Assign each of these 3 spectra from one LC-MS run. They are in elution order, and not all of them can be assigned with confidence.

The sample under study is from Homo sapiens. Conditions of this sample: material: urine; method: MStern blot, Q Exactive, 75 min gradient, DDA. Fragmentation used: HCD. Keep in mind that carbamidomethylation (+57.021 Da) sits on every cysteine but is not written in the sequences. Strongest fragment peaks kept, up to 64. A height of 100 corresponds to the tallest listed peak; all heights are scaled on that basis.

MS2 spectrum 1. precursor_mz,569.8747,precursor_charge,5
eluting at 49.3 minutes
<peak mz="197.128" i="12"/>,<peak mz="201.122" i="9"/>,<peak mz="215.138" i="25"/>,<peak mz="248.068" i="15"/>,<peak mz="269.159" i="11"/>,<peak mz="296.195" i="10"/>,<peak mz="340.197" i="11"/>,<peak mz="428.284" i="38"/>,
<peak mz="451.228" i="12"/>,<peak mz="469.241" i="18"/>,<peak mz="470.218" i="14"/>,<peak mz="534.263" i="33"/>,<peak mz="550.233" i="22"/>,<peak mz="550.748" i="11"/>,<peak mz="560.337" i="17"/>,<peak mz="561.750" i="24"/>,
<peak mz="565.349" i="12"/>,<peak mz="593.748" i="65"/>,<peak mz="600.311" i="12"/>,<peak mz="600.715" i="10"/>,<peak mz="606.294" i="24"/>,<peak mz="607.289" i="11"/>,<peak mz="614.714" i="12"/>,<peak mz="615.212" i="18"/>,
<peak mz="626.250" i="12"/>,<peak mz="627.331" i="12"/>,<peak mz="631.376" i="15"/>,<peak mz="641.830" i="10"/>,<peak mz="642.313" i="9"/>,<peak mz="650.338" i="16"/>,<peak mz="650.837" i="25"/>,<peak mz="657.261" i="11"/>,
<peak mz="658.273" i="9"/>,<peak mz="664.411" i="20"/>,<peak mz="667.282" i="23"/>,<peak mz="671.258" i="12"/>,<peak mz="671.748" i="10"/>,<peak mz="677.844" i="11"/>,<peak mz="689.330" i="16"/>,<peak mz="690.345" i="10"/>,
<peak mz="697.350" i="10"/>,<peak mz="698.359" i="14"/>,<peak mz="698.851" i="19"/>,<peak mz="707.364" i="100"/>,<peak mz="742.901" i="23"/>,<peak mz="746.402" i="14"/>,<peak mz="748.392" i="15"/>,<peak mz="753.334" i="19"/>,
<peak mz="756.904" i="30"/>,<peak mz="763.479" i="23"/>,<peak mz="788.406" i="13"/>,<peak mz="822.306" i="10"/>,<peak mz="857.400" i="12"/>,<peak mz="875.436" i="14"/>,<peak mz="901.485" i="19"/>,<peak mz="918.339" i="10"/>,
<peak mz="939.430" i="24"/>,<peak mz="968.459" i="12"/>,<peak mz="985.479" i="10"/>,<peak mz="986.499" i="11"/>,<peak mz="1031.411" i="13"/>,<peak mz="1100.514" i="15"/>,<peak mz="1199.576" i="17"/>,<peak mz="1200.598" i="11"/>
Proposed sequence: LTVDKSRWQQGNVFSCSVM(+15.99)HEALH (0.99)
Interpreted peaks:
<peak mz="197.128" i="12"/> (b(2)-H2O),<peak mz="201.122" i="9"/> (int TV),<peak mz="215.138" i="25"/> (b(2)),<peak mz="248.068" i="15"/> (int SC),<peak mz="269.159" i="11"/> (y(2)),<peak mz="296.195" i="10"/> (b(3)-H2O),<peak mz="340.197" i="11"/> (y(3)),<peak mz="428.284" i="38"/> (?),
<peak mz="451.228" i="12"/> (y(4)-H2O),<peak mz="469.241" i="18"/> (y(4)),<peak mz="470.218" i="14"/> (y(8)++),<peak mz="534.263" i="33"/> (?),<peak mz="550.233" i="22"/> (y(9)++),<peak mz="550.748" i="11"/> (?),<peak mz="560.337" i="17"/> (?),<peak mz="561.750" i="24"/> (y(10)-CH4SO++),
<peak mz="565.349" i="12"/> (?),<peak mz="593.748" i="65"/> (y(10)++),<peak mz="600.311" i="12"/> (?),<peak mz="600.715" i="10"/> (?),<peak mz="606.294" i="24"/> (y(5)),<peak mz="607.289" i="11"/> (?),<peak mz="614.714" i="12"/> (?),<peak mz="615.212" i="18"/> (?),
<peak mz="626.250" i="12"/> (?),<peak mz="627.331" i="12"/> (b(6)-NH3),<peak mz="631.376" i="15"/> (?),<peak mz="641.830" i="10"/> (b(11)-NH3++),<peak mz="642.313" i="9"/> (?),<peak mz="650.338" i="16"/> (b(11)++),<peak mz="650.837" i="25"/> (b(11)++ iso1),<peak mz="657.261" i="11"/> (?),
<peak mz="658.273" i="9"/> (y(11)-H2O++),<peak mz="664.411" i="20"/> (?),<peak mz="667.282" i="23"/> (y(11)++),<peak mz="671.258" i="12"/> (?),<peak mz="671.748" i="10"/> (?),<peak mz="677.844" i="11"/> (?),<peak mz="689.330" i="16"/> (y(6)-CH4SO),<peak mz="690.345" i="10"/> (?),
<peak mz="697.350" i="10"/> (?),<peak mz="698.359" i="14"/> (b(12)-H2O++),<peak mz="698.851" i="19"/> (b(12)-NH3++),<peak mz="707.364" i="100"/> (b(12)++),<peak mz="742.901" i="23"/> (?),<peak mz="746.402" i="14"/> (?),<peak mz="748.392" i="15"/> (b(13)-NH3++),<peak mz="753.334" i="19"/> (y(6)),
<peak mz="756.904" i="30"/> (b(13)++),<peak mz="763.479" i="23"/> (?),<peak mz="788.406" i="13"/> (y(7)-CH4SO),<peak mz="822.306" i="10"/> (?),<peak mz="857.400" i="12"/> (?),<peak mz="875.436" i="14"/> (y(8)-CH4SO),<peak mz="901.485" i="19"/> (?),<peak mz="918.339" i="10"/> (?),
<peak mz="939.430" i="24"/> (y(8)),<peak mz="968.459" i="12"/> (?),<peak mz="985.479" i="10"/> (?),<peak mz="986.499" i="11"/> (?),<peak mz="1031.411" i="13"/> (?),<peak mz="1100.514" i="15"/> (?),<peak mz="1199.576" i="17"/> (?),<peak mz="1200.598" i="11"/> (?)

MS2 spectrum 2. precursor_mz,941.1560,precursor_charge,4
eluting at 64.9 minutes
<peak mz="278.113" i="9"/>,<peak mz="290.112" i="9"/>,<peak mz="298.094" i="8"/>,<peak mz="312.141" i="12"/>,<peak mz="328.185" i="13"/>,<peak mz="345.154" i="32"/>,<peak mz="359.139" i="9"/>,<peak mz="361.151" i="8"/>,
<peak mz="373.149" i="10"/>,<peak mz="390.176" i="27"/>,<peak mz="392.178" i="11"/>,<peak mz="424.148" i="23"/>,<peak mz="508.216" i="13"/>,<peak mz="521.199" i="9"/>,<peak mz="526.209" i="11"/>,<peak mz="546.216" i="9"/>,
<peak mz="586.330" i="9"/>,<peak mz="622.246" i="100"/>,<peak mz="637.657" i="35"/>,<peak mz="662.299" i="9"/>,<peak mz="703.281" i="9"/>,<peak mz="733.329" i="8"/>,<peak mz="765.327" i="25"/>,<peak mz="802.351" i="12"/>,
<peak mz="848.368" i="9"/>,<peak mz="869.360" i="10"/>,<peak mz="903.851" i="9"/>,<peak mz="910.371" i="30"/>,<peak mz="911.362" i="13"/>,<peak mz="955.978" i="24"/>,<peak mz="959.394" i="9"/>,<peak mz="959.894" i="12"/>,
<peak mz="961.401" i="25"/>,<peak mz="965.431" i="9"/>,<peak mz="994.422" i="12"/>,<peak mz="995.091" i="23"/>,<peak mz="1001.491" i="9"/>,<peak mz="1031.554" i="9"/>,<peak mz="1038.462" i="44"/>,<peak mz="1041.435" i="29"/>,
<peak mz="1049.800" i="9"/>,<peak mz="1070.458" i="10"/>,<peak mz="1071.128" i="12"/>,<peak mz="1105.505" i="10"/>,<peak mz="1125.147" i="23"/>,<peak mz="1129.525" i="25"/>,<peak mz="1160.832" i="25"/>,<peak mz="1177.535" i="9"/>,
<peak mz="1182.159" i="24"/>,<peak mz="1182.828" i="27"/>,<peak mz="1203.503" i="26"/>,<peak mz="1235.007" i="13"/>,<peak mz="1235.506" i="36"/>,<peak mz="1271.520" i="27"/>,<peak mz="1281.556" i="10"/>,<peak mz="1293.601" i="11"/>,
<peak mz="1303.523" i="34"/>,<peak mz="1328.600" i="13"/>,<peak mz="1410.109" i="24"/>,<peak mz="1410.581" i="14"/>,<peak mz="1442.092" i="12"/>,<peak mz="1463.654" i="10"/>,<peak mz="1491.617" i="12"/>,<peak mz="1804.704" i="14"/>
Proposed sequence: FAGNYDLVYLHCEVYLCDTM(+15.99)NEKCKPTCSGT (0.90)
Interpreted peaks:
<peak mz="278.113" i="9"/> (?),<peak mz="290.112" i="9"/> (?),<peak mz="298.094" i="8"/> (?),<peak mz="312.141" i="12"/> (?),<peak mz="328.185" i="13"/> (int DLV),<peak mz="345.154" i="32"/> (?),<peak mz="359.139" i="9"/> (int PTC),<peak mz="361.151" i="8"/> (?),
<peak mz="373.149" i="10"/> (b(4)-NH3),<peak mz="390.176" i="27"/> (b(4)),<peak mz="392.178" i="11"/> (int YDL),<peak mz="424.148" i="23"/> (y(4)),<peak mz="508.216" i="13"/> (?),<peak mz="521.199" i="9"/> (?),<peak mz="526.209" i="11"/> (int HCEV),<peak mz="546.216" i="9"/> (?),
<peak mz="586.330" i="9"/> (?),<peak mz="622.246" i="100"/> (y(6)),<peak mz="637.657" i="35"/> (?),<peak mz="662.299" i="9"/> (?),<peak mz="703.281" i="9"/> (?),<peak mz="733.329" i="8"/> (?),<peak mz="765.327" i="25"/> (y(13)++),<peak mz="802.351" i="12"/> (?),
<peak mz="848.368" i="9"/> (?),<peak mz="869.360" i="10"/> (y(21)+++),<peak mz="903.851" i="9"/> (?),<peak mz="910.371" i="30"/> (y(8)),<peak mz="911.362" i="13"/> (?),<peak mz="955.978" i="24"/> (?),<peak mz="959.394" i="9"/> (y(16)++),<peak mz="959.894" i="12"/> (y(16)++ iso1),
<peak mz="961.401" i="25"/> (y(23)+++),<peak mz="965.431" i="9"/> (?),<peak mz="994.422" i="12"/> (y(24)+++),<peak mz="995.091" i="23"/> (?),<peak mz="1001.491" i="9"/> (?),<peak mz="1031.554" i="9"/> (?),<peak mz="1038.462" i="44"/> (y(9)),<peak mz="1041.435" i="29"/> (?),
<peak mz="1049.800" i="9"/> (?),<peak mz="1070.458" i="10"/> (y(26)+++),<peak mz="1071.128" i="12"/> (?),<peak mz="1105.505" i="10"/> (?),<peak mz="1125.147" i="23"/> (?),<peak mz="1129.525" i="25"/> (?),<peak mz="1160.832" i="25"/> (?),<peak mz="1177.535" i="9"/> (?),
<peak mz="1182.159" i="24"/> (?),<peak mz="1182.828" i="27"/> (?),<peak mz="1203.503" i="26"/> (?),<peak mz="1235.007" i="13"/> (y(20)++),<peak mz="1235.506" i="36"/> (y(20)++ iso1),<peak mz="1271.520" i="27"/> (y(21)-CH4SO++),<peak mz="1281.556" i="10"/> (y(11)),<peak mz="1293.601" i="11"/> (?),
<peak mz="1303.523" i="34"/> (y(21)++),<peak mz="1328.600" i="13"/> (?),<peak mz="1410.109" i="24"/> (?),<peak mz="1410.581" i="14"/> (y(12)-H2O),<peak mz="1442.092" i="12"/> (?),<peak mz="1463.654" i="10"/> (?),<peak mz="1491.617" i="12"/> (?),<peak mz="1804.704" i="14"/> (y(15))

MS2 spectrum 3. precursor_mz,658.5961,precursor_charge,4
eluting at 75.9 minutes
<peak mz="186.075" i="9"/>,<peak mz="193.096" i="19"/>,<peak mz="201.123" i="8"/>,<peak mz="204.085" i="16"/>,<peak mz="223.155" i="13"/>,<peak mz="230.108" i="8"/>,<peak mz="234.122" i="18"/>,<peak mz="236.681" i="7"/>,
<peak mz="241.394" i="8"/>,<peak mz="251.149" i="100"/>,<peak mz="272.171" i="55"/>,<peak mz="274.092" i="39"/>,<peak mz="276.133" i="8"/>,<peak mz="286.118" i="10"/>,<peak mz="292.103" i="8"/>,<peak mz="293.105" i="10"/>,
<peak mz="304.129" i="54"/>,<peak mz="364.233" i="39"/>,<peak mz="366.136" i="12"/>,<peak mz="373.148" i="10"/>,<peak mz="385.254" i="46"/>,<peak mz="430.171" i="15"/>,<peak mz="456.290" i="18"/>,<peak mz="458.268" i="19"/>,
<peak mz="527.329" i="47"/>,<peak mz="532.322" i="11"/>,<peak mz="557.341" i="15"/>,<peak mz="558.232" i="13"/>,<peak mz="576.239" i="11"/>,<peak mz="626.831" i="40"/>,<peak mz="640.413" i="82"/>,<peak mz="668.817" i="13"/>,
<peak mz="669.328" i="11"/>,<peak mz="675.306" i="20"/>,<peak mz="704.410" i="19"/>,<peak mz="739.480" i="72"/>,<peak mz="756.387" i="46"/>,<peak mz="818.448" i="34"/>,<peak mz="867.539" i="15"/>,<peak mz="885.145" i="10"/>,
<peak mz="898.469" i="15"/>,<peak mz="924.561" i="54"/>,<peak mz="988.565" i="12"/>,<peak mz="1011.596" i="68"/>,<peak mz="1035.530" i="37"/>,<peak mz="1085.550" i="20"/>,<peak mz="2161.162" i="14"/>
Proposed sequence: IVLFCEQ(+0.98)HVFAFQSGQVLAALPR (0.40); or IVLFCEQHVFAFQ(+0.98)SGQVLAALPR (0.30); or IVLFCEQHVFAFQSGQVLAALPR via the M+1 peak (0.15)
Interpreted peaks for the first candidate:
<peak mz="186.075" i="9"/> (?),<peak mz="193.096" i="19"/> (?),<peak mz="201.123" i="8"/> (?),<peak mz="204.085" i="16"/> (?),<peak mz="223.155" i="13"/> (?),<peak mz="230.108" i="8"/> (?),<peak mz="234.122" i="18"/> (?),<peak mz="236.681" i="7"/> (?),
<peak mz="241.394" i="8"/> (?),<peak mz="251.149" i="100"/> (?),<peak mz="272.171" i="55"/> (y(2)),<peak mz="274.092" i="39"/> (?),<peak mz="276.133" i="8"/> (?),<peak mz="286.118" i="10"/> (?),<peak mz="292.103" i="8"/> (?),<peak mz="293.105" i="10"/> (?),
<peak mz="304.129" i="54"/> (?),<peak mz="364.233" i="39"/> (?),<peak mz="366.136" i="12"/> (?),<peak mz="373.148" i="10"/> (?),<peak mz="385.254" i="46"/> (y(3)),<peak mz="430.171" i="15"/> (?),<peak mz="456.290" i="18"/> (y(4)),<peak mz="458.268" i="19"/> (?),
<peak mz="527.329" i="47"/> (y(5)),<peak mz="532.322" i="11"/> (?),<peak mz="557.341" i="15"/> (?),<peak mz="558.232" i="13"/> (?),<peak mz="576.239" i="11"/> (?),<peak mz="626.831" i="40"/> (?),<peak mz="640.413" i="82"/> (y(6)),<peak mz="668.817" i="13"/> (?),
<peak mz="669.328" i="11"/> (?),<peak mz="675.306" i="20"/> (?),<peak mz="704.410" i="19"/> (?),<peak mz="739.480" i="72"/> (y(7)),<peak mz="756.387" i="46"/> (?),<peak mz="818.448" i="34"/> (?),<peak mz="867.539" i="15"/> (y(8)),<peak mz="885.145" i="10"/> (?),
<peak mz="898.469" i="15"/> (?),<peak mz="924.561" i="54"/> (y(9)),<peak mz="988.565" i="12"/> (?),<peak mz="1011.596" i="68"/> (y(10)),<peak mz="1035.530" i="37"/> (?),<peak mz="1085.550" i="20"/> (?),<peak mz="2161.162" i="14"/> (?)